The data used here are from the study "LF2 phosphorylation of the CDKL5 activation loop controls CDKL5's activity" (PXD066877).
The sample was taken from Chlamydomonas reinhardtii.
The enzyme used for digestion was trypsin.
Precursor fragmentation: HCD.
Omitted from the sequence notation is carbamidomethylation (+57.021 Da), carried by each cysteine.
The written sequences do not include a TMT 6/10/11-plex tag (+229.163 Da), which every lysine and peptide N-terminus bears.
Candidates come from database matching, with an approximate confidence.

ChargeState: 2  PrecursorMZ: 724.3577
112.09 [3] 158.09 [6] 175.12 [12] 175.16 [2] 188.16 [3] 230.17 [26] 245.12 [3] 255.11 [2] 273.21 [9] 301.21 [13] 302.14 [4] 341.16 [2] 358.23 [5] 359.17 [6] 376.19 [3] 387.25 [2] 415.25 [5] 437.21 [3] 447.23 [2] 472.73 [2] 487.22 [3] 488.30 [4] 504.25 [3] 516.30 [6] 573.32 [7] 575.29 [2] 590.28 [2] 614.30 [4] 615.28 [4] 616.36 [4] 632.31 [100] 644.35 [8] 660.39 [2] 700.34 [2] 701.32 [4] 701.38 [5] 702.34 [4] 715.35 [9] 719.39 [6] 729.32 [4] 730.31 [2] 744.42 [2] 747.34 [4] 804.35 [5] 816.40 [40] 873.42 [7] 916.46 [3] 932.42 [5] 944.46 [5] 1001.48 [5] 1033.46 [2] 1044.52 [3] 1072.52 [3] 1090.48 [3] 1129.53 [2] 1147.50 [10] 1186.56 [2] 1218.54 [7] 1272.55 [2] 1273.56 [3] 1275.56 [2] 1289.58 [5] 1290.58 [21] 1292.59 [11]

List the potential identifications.
AGGTGAGDGAGAGGSR
Confidence in the match: 0.99

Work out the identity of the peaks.
112.09 R-NH3 immonium
158.09 y1-NH3
175.12 y1
230.17 tag ion
245.12 y2-NH3
273.21 a1
301.21 b1
302.14 y3-NH3
358.23 b2
359.17 y4-NH3
376.19 y4
387.25 a3
415.25 b3
447.23 y5
487.22 y6-NH3
488.30 a4
504.25 y6
516.30 b4
573.32 b5
575.29 y7
614.30 y8-H2O
615.28 y8-NH3
616.36 a6
632.31 y8
644.35 b6
715.35 parent-H2O^2
729.32 y9-H2O
730.31 y9-NH3
747.34 y9
804.35 y10
816.40 b8
873.42 b9
916.46 a10
932.42 y12
944.46 b10
1001.48 b11
1033.46 y13
1044.52 a12
1072.52 b12
1090.48 y14
1129.53 b13
1147.50 y15
1186.56 b14

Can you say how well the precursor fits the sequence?
Against the calculated m/z of 724.3580, the error is -0.4 ppm.